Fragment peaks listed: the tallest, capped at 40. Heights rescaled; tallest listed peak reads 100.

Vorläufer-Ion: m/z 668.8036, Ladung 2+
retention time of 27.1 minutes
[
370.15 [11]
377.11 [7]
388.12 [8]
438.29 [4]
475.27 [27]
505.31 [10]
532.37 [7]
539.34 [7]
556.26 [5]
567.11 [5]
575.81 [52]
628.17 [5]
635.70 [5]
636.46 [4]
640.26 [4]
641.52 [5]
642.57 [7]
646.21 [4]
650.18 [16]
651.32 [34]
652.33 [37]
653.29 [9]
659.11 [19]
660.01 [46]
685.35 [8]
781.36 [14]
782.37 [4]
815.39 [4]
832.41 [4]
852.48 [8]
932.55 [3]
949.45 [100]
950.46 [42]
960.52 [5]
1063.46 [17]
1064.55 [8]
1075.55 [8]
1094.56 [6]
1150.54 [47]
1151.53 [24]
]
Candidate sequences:
1) SVSNPAEFQDDK [secure]
Modified residues: none
Molecular formula: C56H85N15O23
Precursor mass error: -1.2 ppm
Intensity explained: 81%
Precursor neutral mass: 1335.593 Da
Residues whose order the peaks leave open: S1-V2, D11-K12
Fragment assignments:
ion	m/z
b4-H2O	370.15
y3	377.11
b4	388.12
y8^2	475.27
y4	505.31
y9^2	532.37
b6-NH3	539.34
b6	556.26
y10^2	575.81
y5	652.33
y5 iso1	653.29
parent-H2O^2	660.01
b7	685.35
y6	781.36
y6 iso1	782.37
b8-NH3	815.39
b8	832.41
y7	852.48
y8	949.45
y8 iso1	950.46
b9	960.52
y9	1063.46
y9 iso1	1064.55
b10	1075.55
y10	1150.54
y10 iso1	1151.53

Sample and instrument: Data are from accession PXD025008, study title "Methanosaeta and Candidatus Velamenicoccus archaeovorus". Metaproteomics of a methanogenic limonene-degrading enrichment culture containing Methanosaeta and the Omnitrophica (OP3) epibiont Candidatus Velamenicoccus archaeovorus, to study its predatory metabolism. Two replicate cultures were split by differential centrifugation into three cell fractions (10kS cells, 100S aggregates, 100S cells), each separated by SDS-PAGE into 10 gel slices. Sample details: run type: fraction series; organism: Methanosaeta and Candidatus Velamenicoccus archaeovorus (enrichment culture); material: cells; medium: methanogenic medium with limonene as carbon source; fraction: gel slice 10. Protein digestion was performed with trypsin. The spectra come from LTQ Orbitrap Velos, and fragmentation was by CID. Expect fragment mass errors of up to 0.5 m/z.